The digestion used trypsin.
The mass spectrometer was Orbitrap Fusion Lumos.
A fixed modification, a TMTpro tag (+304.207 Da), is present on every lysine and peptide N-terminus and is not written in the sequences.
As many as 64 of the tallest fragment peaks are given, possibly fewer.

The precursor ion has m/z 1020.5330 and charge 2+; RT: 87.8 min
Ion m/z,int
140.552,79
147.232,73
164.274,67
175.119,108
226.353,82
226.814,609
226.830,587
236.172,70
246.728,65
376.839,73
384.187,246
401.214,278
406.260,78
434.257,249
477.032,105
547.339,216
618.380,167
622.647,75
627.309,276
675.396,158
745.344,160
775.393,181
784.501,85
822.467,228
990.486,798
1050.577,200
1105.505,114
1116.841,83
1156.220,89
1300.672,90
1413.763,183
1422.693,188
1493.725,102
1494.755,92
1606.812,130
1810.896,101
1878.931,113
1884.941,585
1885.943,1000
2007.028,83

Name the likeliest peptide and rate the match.
ELAGFLDSYIPEPER
Estimated confidence: 99%

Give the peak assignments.
y1 = 175.12, y3-NH3 = 384.19, y3 = 401.21, a1 = 406.26, b1 = 434.26, b2 = 547.34, b3 = 618.38, y5 = 627.31, b4 = 675.40, b5 = 822.47, y8 = 990.49, b7 = 1050.58, b9 = 1300.67, b10 = 1413.76, y12 = 1422.69, y13 = 1493.73, y14 = 1606.81

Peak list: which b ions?
b1, b2, b3, b4, b5, b7, b9 and b10.

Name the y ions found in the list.
y1, y3, y5, y8, y12, y13 and y14.